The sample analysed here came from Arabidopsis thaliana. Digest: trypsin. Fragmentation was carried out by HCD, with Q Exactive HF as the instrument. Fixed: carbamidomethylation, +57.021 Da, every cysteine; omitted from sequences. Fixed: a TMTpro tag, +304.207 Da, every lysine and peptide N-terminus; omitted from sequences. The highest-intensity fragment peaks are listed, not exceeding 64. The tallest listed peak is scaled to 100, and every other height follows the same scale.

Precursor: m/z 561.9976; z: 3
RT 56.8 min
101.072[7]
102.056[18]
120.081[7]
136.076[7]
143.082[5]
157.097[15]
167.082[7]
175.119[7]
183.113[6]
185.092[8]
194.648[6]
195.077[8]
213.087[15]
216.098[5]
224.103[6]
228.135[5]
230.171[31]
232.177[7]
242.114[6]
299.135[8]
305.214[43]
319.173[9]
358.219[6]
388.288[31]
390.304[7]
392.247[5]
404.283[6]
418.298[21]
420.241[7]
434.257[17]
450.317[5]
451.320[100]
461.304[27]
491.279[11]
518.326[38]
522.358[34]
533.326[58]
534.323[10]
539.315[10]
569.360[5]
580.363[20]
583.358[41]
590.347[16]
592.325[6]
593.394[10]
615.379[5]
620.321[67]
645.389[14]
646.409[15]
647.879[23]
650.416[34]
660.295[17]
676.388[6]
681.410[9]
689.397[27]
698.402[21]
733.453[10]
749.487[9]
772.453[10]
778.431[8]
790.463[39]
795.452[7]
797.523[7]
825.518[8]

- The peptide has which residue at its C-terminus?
  Lysine, K.

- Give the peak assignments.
  451.320 → y1
580.363 → y2
681.410 → y3
795.452 → y4
418.298 → b1
533.326 → b2
646.409 → b3
790.463 → b5
778.431 → y4-NH3
772.453 → b5-H2O
390.304 → a1
102.056 → imm(E)
305.214 → whole tag

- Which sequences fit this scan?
  * IDISGVNTEK | 0.99
Probably co-isolated: EGEIKETVVGAAK/4 at m/z 561.59, with b2 491.279, y2 522.358, y3 593.394, b3 620.321, y4 650.416, y5 749.487